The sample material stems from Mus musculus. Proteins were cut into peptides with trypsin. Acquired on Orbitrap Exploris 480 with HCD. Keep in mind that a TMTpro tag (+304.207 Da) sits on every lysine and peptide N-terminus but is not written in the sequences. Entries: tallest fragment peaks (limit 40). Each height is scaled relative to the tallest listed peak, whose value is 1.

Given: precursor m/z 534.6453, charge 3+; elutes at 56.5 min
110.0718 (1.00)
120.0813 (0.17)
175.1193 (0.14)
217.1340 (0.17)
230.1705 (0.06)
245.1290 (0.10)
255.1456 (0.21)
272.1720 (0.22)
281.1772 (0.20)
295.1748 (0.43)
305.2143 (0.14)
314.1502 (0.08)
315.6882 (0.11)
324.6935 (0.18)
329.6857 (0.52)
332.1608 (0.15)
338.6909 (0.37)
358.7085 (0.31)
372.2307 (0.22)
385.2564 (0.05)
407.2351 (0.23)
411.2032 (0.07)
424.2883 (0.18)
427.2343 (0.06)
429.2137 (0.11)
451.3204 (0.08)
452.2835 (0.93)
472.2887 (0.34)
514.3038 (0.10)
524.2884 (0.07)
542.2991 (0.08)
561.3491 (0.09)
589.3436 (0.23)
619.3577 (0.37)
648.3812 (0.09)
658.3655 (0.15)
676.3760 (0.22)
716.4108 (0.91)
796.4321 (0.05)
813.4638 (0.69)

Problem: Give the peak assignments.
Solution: 175.1193 [y(1) +R] | 272.1720 [y(2) +P] | 385.2564 [y(3) +I] | 472.2887 [y(4) +S] | 619.3577 [y(5) +F] | 716.4108 [y(6) +P] | 358.7085 [y(6)++] | 813.4638 [y(7) +P] | 407.2351 [y(7)++] | 452.2835 [b(1) +F] | 589.3436 [b(2) +H] | 295.1748 [b(2)++] | 676.3760 [b(3) +S] | 338.6909 [b(3)++] | 255.1456 [y(2)-NH3] | 796.4321 [y(7)-NH3] | 658.3655 [b(3)-H2O] | 329.6857 [b(3)-H2O++] | 424.2883 [a(1)] | 561.3491 [a(2)] | 648.3812 [a(3)] | 217.1340 [internal PF-CO] | 245.1290 [internal PF] | 314.1502 [internal PFS-H2O] | 332.1608 [internal PFS] | 429.2137 [internal PPFS] | 542.2991 [internal PPFSI] | 110.0718 [imm. H] | 120.0813 [imm. F] | 305.2143 [whole tag]

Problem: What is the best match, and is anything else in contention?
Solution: FHSLPPFSIPR [99%]

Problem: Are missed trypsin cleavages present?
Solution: It has none.

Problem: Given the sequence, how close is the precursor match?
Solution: The calculated m/z equals 534.6423; accordingly, the error equals +5.6 ppm.

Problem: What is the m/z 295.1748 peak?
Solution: m/z 295.1748 is assigned as b(2)++, that is, the first 2 residues (FH), charge 2+.